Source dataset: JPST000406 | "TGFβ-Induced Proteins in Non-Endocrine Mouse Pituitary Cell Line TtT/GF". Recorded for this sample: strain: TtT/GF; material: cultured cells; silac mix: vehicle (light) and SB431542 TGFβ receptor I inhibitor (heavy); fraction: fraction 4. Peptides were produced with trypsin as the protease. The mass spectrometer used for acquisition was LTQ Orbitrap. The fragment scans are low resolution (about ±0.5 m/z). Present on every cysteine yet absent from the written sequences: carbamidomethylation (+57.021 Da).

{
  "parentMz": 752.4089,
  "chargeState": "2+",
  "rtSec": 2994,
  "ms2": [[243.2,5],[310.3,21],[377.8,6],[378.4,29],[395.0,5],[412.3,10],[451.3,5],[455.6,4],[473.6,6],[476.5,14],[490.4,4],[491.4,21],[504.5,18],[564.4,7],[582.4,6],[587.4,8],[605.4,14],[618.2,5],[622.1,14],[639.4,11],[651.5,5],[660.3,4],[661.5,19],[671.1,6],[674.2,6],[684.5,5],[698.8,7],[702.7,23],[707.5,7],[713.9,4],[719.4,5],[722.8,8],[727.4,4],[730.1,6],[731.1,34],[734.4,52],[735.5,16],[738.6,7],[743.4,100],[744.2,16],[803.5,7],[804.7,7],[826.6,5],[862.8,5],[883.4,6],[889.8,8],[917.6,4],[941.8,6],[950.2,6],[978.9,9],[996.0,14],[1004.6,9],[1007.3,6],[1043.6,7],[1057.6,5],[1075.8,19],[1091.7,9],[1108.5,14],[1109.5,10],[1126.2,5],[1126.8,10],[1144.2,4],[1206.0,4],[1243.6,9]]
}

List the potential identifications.
QNSVADEVGLLPQK(+6)
Confidence in the match: 0.99

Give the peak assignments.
[(243.2, "b2"), (378.4, "y3"), (412.3, "b4-NH3"), (491.4, "y4"), (661.5, "y6"), (727.4, "b7-NH3"), (743.4, "p-H2O++"), (826.6, "b8-NH3"), (883.4, "b9-NH3"), (889.8, "y8"), (1004.6, "y9"), (1057.6, "y10-H2O"), (1075.8, "y10"), (1108.5, "b11-H2O"), (1109.5, "b11-H2O isotope"), (1126.8, "b11")]